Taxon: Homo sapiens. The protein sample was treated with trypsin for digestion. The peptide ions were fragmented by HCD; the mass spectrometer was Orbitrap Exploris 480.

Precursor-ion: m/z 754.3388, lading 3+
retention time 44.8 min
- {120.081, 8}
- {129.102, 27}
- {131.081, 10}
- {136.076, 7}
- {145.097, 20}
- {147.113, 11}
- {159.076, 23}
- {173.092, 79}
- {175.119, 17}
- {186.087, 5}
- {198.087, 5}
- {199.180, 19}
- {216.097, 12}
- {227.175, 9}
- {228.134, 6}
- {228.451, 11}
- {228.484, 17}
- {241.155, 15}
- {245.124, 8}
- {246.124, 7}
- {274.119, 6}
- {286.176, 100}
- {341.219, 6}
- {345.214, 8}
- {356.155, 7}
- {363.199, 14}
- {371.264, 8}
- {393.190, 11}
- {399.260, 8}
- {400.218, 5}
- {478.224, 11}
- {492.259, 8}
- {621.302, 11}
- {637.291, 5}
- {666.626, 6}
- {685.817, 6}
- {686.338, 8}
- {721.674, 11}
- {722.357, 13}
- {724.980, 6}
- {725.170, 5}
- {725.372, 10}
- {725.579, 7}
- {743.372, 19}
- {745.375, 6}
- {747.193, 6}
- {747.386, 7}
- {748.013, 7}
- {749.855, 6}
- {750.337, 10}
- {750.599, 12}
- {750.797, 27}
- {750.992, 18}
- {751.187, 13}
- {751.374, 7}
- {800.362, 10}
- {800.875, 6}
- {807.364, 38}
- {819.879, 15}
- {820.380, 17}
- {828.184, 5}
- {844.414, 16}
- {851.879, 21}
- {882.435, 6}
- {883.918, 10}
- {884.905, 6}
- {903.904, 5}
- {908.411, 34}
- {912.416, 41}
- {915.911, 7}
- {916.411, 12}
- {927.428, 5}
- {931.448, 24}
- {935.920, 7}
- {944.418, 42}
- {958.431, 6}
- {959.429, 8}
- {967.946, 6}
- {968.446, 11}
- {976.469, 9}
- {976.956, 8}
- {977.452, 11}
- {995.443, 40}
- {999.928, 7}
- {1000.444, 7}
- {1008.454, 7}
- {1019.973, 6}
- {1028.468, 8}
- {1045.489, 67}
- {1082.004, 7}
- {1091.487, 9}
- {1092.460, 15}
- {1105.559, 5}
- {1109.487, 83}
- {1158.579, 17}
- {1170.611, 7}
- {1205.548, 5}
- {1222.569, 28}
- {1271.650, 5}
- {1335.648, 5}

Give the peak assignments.
120.081 is imm F | 131.081 is a2 | 159.076 is b2 | 175.119 is y1 | 245.124 is y2-NH3 | 356.155 is b4-H2O | 363.199 is y3 | 478.224 is y4 | 685.817 is y11²⁺ | 749.855 is y12²⁺ | 800.362 is y13²⁺ | 819.879 is y14-CH4SO²⁺ | 820.380 is y14-CH4SO²⁺+i | 851.879 is y14²⁺ | 912.416 is y16-CH4SO²⁺ | 915.911 is y15²⁺ | 916.411 is y15²⁺+i | 935.920 is y16-NH3²⁺ | 944.418 is y16²⁺ | 999.928 is y17-NH3²⁺ | 1000.444 is b18²⁺ | 1008.454 is y17²⁺

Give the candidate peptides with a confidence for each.
TGSQGQCTQVRVEFM[Oxidation]DDTSR (0.99)
Looks chimeric with: TALINSTGEEVAM[Oxidation]R (2+), giving 173.092 is b2 | 286.176 is b3 | 393.190 is y3 | 399.260 is b4 | 492.259 is y4 | 621.302 is y5 | 807.364 is y7 | 908.411 is y8 | 995.443 is y9 | 1109.487 is y10 | 1222.569 is y11 | 1335.648 is y12